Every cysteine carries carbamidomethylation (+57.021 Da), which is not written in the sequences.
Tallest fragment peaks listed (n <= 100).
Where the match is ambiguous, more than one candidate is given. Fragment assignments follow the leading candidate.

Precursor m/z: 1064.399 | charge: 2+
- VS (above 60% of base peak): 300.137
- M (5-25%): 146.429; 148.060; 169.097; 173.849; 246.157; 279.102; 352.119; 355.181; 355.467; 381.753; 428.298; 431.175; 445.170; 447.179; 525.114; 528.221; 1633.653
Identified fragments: 148.060 -> y1 +E; 279.102 -> y2 +M; 300.137 -> b3 +MPA; 431.175 -> b4 +M; 528.221 -> b5 +P; 169.097 -> int. PA
Best candidate: MPAMPPGGGGMGGGMGGM[+15.9949]GGMGME 0.15 / MPAMPPGGGGM[+15.9949]GGGMGGMGGMGME 0.15 / MPAMPPGGGGMGGGM[+15.9949]GGMGGMGME 0.15 / MPAMPPGGGGMGGGMGGMGGM[+15.9949]GME 0.10

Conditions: The sample was taken from Nitrososphaera viennensis EN76. Sample details: strain: EN76; material: cells; treatment: copper limitation (TETA chelator); time: 13 days; extract: TRIzol protein extract. The digestion used trypsin. Instrument of acquisition: Q Exactive Plus. The peak lists were processed by MaxQuant, which moves fragments of known charge to their 1+ m/z.